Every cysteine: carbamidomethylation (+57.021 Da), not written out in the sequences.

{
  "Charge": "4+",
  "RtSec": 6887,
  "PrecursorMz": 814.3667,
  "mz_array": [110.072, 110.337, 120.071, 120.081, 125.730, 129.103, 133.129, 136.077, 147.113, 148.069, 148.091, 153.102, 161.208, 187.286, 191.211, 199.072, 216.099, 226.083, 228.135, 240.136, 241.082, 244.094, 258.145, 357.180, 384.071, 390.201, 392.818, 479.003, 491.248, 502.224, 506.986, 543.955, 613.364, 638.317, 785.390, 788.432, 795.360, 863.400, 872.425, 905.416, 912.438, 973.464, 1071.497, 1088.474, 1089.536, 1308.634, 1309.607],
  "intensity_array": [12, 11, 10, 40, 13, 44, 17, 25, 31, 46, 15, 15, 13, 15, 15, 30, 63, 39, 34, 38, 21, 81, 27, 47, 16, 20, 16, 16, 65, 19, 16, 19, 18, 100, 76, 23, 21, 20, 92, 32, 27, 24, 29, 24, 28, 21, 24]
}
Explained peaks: 638.317 y5, 872.425 y7, 244.094 b2, 785.390 y6, 491.248 y4, 216.099 a2, 357.180 b3, 129.103 y1-H2O, 120.081 imm F, 226.083 b2-H2O, 147.113 y1, 258.145 y2-H2O, 136.077 imm Y, 973.464 y8, 390.201 y3
Proposed peptide: NEIEKIESSYDKEEQSEENTSFFTNEK (prob. 90%)
Calculated monoisotopic mass: 3253.4423 Da; Mass error: -1.4 ppm; Intensity explained: 53%; Bond coverage: 9 of 26; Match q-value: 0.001; Order taken from the database: N1-E2, E4-N19, N25-E26

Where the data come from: Sample: Caenorhabditis elegans. Experimental condition: material: whole body; genotype: wild type; treatment: Pseudomonas lurida MYb11; time: 12 h post L4 (young adult); medium: peptone-free medium plates. The peptides result from digestion with trypsin. Tandem mass spectra were obtained on Orbitrap Fusion Lumos by means of HCD fragmentation.